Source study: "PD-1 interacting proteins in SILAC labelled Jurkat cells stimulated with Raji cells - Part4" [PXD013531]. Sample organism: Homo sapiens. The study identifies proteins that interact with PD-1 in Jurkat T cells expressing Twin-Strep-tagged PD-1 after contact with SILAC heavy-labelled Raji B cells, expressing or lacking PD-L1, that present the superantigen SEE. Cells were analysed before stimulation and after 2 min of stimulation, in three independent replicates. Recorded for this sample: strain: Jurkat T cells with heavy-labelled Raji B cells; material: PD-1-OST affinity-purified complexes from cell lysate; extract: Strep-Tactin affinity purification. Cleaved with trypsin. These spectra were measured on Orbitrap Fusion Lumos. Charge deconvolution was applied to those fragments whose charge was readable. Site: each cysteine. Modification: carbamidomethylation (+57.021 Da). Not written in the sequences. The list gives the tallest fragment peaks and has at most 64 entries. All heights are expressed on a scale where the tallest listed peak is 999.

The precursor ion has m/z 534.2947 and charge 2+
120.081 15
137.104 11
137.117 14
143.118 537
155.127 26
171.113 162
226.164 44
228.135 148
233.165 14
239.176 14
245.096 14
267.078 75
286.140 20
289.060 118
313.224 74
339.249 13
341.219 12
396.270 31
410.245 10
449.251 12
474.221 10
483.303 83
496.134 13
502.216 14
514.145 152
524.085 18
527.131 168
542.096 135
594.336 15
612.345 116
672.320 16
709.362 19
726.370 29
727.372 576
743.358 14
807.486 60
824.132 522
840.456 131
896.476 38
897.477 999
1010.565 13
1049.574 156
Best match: GLGLDESGLAK[Label:13C(6)15N(2)]
How sure: secure
PTMs: a heavy SILAC label on K11 | Elemental formula: C39[13C]6H78N10[15N]2O17 | Precursor mass error: -0.1 ppm | Intensity explained: 65% | Backbone bonds with an ion: 10 of 10 | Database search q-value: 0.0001 | From protein: RuvB-like 1 (RUVBL1, Q9Y265) | Location: 23-33 | Precursor neutral mass: 1066.575 Da
Matched peaks:
y1-H2O: 137.117
a2: 143.118
y1: 155.127
b2: 171.113
y2: 226.164
b3: 228.135
internal GLD: 286.140
a4: 313.224
y3: 339.249
b4: 341.219
y4: 396.270
y5: 483.303
y6-H2O: 594.336
y6: 612.345
b7: 672.320
y7-H2O: 709.362
y7: 727.372
y8: 840.456
y9: 897.477
y10: 1010.565